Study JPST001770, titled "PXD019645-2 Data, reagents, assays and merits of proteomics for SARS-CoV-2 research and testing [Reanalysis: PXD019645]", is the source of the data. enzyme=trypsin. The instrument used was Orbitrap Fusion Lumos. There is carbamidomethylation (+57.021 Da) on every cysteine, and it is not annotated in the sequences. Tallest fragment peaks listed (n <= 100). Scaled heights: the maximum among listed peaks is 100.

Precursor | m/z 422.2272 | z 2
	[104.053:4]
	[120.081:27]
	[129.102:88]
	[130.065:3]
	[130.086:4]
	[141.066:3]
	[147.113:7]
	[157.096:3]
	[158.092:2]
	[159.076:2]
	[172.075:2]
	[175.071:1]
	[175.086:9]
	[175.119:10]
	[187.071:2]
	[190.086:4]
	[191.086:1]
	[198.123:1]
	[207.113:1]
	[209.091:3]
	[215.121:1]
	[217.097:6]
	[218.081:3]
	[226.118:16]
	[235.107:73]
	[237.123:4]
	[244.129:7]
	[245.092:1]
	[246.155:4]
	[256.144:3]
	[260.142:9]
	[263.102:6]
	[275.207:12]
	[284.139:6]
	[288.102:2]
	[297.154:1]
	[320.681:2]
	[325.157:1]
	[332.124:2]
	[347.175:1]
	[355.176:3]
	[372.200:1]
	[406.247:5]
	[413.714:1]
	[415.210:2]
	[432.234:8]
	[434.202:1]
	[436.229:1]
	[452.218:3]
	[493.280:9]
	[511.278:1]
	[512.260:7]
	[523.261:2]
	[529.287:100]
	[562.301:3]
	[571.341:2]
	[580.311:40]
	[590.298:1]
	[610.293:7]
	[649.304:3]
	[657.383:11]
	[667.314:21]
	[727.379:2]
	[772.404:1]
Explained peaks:
- 175.119: y1
- 246.155: y2
- 432.234: y3
- 529.287: y4
- 657.383: y5
- 772.404: y6
- 187.071: b2
- 158.092: y1-NH3
- 415.210: y3-NH3
- 511.278: y4-H2O
- 512.260: y4-NH3
- 320.681: y5-NH3^2+
- 297.154: b3-H2O
- 159.076: a2
- 413.714: p-NH3^2+
- 355.176: int(PWA)
Match: ADKPWAR (99%)
Calculated mass: 842.4399 Da
Precursor error: -0.0 ppm
Cleavages seen: 6 of 6
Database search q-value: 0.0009
Observed mass: 842.440 Da
Residues the ladder does not order: none